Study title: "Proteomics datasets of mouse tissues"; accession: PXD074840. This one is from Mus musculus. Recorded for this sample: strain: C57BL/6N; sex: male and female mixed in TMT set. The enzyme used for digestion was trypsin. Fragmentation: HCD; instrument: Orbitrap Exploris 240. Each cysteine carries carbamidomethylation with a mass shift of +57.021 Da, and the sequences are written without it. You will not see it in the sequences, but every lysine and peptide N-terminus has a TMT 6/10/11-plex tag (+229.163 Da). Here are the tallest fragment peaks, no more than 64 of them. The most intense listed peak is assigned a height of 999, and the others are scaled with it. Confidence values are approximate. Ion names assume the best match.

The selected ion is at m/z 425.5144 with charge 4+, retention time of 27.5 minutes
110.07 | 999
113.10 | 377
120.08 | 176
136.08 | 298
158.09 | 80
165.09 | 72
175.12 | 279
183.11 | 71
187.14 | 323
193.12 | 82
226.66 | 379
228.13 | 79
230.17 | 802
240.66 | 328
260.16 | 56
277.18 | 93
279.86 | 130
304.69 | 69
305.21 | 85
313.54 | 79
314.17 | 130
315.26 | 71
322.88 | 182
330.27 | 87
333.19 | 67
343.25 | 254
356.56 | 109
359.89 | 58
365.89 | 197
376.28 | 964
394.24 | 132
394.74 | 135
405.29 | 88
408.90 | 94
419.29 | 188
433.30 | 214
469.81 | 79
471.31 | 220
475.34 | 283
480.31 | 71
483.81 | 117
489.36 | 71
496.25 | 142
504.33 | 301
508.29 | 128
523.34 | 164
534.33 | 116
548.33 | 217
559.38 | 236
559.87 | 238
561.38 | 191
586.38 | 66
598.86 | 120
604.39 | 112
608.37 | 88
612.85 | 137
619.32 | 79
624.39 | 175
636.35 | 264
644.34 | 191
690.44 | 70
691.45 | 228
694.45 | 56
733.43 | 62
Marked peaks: y(1)+ 376.28, y(2)+ 475.34, y(3)+ 604.39, y(4)+ 733.43, b(1)+ 343.25, b(2)+ 480.31, b(2)++ 240.66, b(3)++ 419.29, b(3)+++ 279.86, b(4)++ 483.81, b(4)+++ 322.88, b(5)++ 548.33, b(5)+++ 365.89, b(6)++ 612.85, b(6)+++ 408.90, y(3)-H2O+ 586.38, a(1)+ 315.26, imm(H) 110.07, intact tag 230.17
Sequence: LHKEEEVK - 0.99
Intensity explained: 44%
Protein match: Isoleucine--tRNA ligase, cytoplasmic (Iars1, Q8BU30)
Position in protein: 670-677
Organism: Mus musculus
Observed mass: 1698.028 Da
Residues the ladder does not order: none